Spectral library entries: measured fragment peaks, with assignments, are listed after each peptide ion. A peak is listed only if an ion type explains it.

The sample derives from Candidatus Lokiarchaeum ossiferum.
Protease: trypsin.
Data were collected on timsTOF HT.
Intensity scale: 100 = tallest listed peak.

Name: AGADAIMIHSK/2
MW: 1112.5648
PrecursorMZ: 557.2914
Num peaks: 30
244.092 24 internal GAD
258.110 6 internal ADA
315.130 19 b4
358.169 6 a5
364.708 6 y6²⁺
371.202 49 y3
382.190 5 internal MIH
386.168 37 b5
400.227 5 y7²⁺
457.737 5 y8²⁺
466.277 4 y4-H2O
469.219 6 internal MIHS
484.230 4 b10²⁺
484.258 5 y9-H2O²⁺
484.287 24 y4
493.262 11 y9²⁺
495.274 6 internal IMIH
499.251 7 b6
512.768 6 y10-H2O²⁺
521.772 36 y10²⁺
597.318 11 y5-H2O
615.327 100 y5
710.396 4 y6-H2O
711.389 4 y6-NH3
728.409 90 y6
781.430 8 y7-H2O
799.452 32 y7
896.467 5 y8-H2O
914.476 50 y8
985.505 5 y9
Chance of being right: 99%

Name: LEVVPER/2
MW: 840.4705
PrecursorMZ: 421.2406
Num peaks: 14
215.137 1 a2
227.101 2 internal PE
243.132 20 b2
342.201 9 b3
383.202 1 y3-H2O
384.187 2 y3-NH3
401.214 33 y3
425.240 1 internal EVVP
441.272 1 b4
483.261 3 y4-NH3
500.285 36 y4
599.350 100 y5
710.380 12 y6-H2O
728.396 56 y6
Chance of being right: 95%

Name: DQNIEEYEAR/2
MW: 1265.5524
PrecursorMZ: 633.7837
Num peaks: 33
226.081 2 b2-H2O
227.064 3 b2-NH3
244.090 15 b2
246.153 4 y2
340.125 2 b3-H2O
341.107 8 b3-NH3
357.177 2 internal NIE
358.134 29 b3
375.196 6 y3
443.223 7 a4
454.191 3 b4-NH3
471.220 10 b4
538.261 19 y4
567.266 2 y9-H2O²⁺
567.763 2 y9-H2O²⁺ iso1
576.271 1 y9²⁺
583.237 2 b5-NH3
600.261 3 b5
624.777 1 precursor-H2O²⁺
625.271 5 precursor-NH3²⁺
625.772 5 precursor-NH3²⁺ iso1
649.293 4 y5-H2O
667.304 32 y5
712.276 2 b6-NH3
729.304 2 b6
778.337 9 y6-H2O
796.347 100 y6
891.421 1 y7-H2O
909.432 27 y7
1005.464 1 y8-H2O
1006.449 7 y8-NH3
1023.473 41 y8
1134.509 2 y9-NH3
Chance of being right: 99%

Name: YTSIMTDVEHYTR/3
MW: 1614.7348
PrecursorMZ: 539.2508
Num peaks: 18
237.120 14 a2
288.647 30 y4²⁺
352.151 12 b3
567.251 27 y9-H2O²⁺
576.262 100 y9²⁺
576.293 20 y4
667.322 9 y11-H2O²⁺
676.326 26 y11²⁺
705.337 87 y5
717.836 24 y12-H2O²⁺
726.838 46 y12²⁺
794.346 14 b7-H2O
804.404 8 y6
1003.446 9 y8-NH3
1020.483 56 y8
1133.521 8 y9-H2O
1151.508 9 y9
1159.516 7 b10-H2O
Chance of being right: 99%